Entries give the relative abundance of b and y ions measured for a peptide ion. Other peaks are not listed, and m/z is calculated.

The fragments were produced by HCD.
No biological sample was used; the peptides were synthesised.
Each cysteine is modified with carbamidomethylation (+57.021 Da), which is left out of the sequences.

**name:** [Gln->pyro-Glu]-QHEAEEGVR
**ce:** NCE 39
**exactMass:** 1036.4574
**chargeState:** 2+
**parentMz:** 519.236
249.098	1000 b(2)+
660.331	510 y(6)+
175.119	490 y(1)+
789.374	480 y(7)+
378.141	360 b(3)+
589.294	230 y(5)+
460.251	220 y(4)+
331.209	210 y(3)+
449.178	120 b(4)+
463.720	50 y(8)++
578.221	40 b(5)+
274.187	20 y(2)+
764.285	20 b(7)+
$$$$

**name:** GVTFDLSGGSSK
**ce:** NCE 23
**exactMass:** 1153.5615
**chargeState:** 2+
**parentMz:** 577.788
750.363	1000 y(8)+
499.743	940 y(10)++
998.479	780 y(10)+
897.431	700 y(9)+
522.252	500 y(6)+
258.145	440 b(3)+
635.336	350 y(7)+
157.097	300 b(2)+
435.220	250 y(5)+
520.240	80 b(5)+
449.219	70 y(9)++
633.324	70 b(6)+
234.145	50 y(2)+
321.177	50 y(3)+
378.198	50 y(4)+
720.356	50 b(7)+
405.213	40 b(4)+
147.113	30 y(1)+
549.277	30 y(11)++
834.399	10 b(9)+
$$$$

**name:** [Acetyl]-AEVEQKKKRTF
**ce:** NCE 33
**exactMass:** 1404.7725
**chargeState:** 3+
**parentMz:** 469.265
582.348	1000 y(9)++
646.870	970 y(10)++
532.814	580 y(8)++
679.425	390 y(5)+
551.330	360 y(4)+
468.293	210 y(7)++
807.520	180 y(6)+
243.098	170 b(2)+
423.235	170 y(3)+
935.578	110 y(7)+
404.264	100 y(6)++
1064.621	50 y(8)+
166.086	40 y(1)+
$$$$

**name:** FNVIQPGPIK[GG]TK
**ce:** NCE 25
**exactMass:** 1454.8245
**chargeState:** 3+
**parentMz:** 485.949
427.758	1000 y(7)++
700.435	990 y(5)+
854.509	820 y(7)+
262.119	460 b(2)+
602.330	460 b(5)+
361.187	450 b(3)+
350.721	410 y(5)++
474.271	240 b(4)+
490.298	210 y(3)+
757.457	210 y(6)+
756.404	90 b(7)+
147.113	60 y(1)+
248.160	60 y(2)+
597.864	60 y(10)++
491.788	50 y(8)++
548.330	40 y(9)++
655.367	40 b(11)++
982.568	40 y(8)+
$$$$

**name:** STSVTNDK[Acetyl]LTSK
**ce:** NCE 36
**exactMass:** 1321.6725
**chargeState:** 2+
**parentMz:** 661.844
948.500	1000 y(8)+
335.193	600 y(3)+
189.087	450 b(2)+
847.452	420 y(7)+
448.277	390 y(4)+
618.382	370 y(5)+
234.145	340 y(2)+
733.409	320 y(6)+
1134.600	240 y(10)+
147.113	170 y(1)+
1047.568	160 y(9)+
276.119	140 b(3)+
474.753	40 y(8)++
476.235	30 b(5)+
375.187	20 b(4)+
$$$$

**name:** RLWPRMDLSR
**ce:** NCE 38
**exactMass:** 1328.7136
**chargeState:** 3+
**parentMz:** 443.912
175.119	1000 y(1)+
478.250	530 b(7)++
375.235	420 y(3)+
456.272	320 b(3)+
621.302	220 y(5)+
490.262	210 y(4)+
587.313	170 y(9)++
437.732	140 y(7)++
270.192	130 b(2)+
530.771	130 y(8)++
578.308	90 b(9)++
262.151	80 y(2)+
355.216	80 b(5)++
553.325	50 b(4)+
228.640	30 b(3)++
534.792	30 b(8)++
420.737	20 b(6)++
$$$$

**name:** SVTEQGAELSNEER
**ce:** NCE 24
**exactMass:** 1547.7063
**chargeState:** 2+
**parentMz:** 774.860
1004.464	1000 y(9)+
634.279	620 y(5)+
681.810	610 y(12)++
876.406	530 y(7)+
747.363	450 y(6)+
1132.523	430 y(10)+
947.443	300 y(8)+
566.765	230 y(10)++
673.315	230 b(7)+
187.108	190 b(2)+
545.257	190 b(5)+
547.247	180 y(4)+
288.155	170 b(3)+
1261.566	160 y(11)+
1362.613	160 y(12)+
417.198	140 b(4)+
631.286	100 y(11)++
802.358	100 b(8)+
915.442	90 b(9)+
304.162	80 y(2)+
433.204	80 y(3)+
602.278	70 b(6)+
175.119	60 y(1)+
1116.517	50 b(11)+
1002.474	40 b(10)+
1245.559	30 b(12)+
731.344	10 y(13)++
1374.602	10 b(13)+
$$$$

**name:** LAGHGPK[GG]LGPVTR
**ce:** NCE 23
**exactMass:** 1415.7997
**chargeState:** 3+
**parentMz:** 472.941
473.267	1000 b(9)++
652.365	390 y(12)++
529.309	290 y(5)+
616.847	290 y(11)++
472.288	240 y(4)+
444.756	170 b(8)++
642.393	100 y(6)+
388.214	90 b(7)++
185.128	60 b(2)+
236.648	60 y(4)++
265.158	50 y(5)++
775.421	50 b(7)+
519.806	30 y(9)++
588.336	30 y(10)++
945.526	30 b(9)+
379.209	20 b(4)+
888.505	20 b(8)+
1038.605	20 y(9)+
276.167	10 y(2)+
375.235	10 y(3)+
436.230	10 b(5)+
491.296	10 y(8)++
$$$$

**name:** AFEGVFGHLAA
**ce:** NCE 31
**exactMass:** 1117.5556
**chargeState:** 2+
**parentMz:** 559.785
219.113	1000 b(2)+
771.415	510 y(8)+
900.457	440 y(9)+
615.325	390 y(6)+
468.257	260 y(5)+
308.166	180 y(6)++
405.177	150 b(4)+
411.235	140 y(4)+
348.155	120 b(3)+
714.393	90 y(7)+
161.092	70 y(2)+
$$$$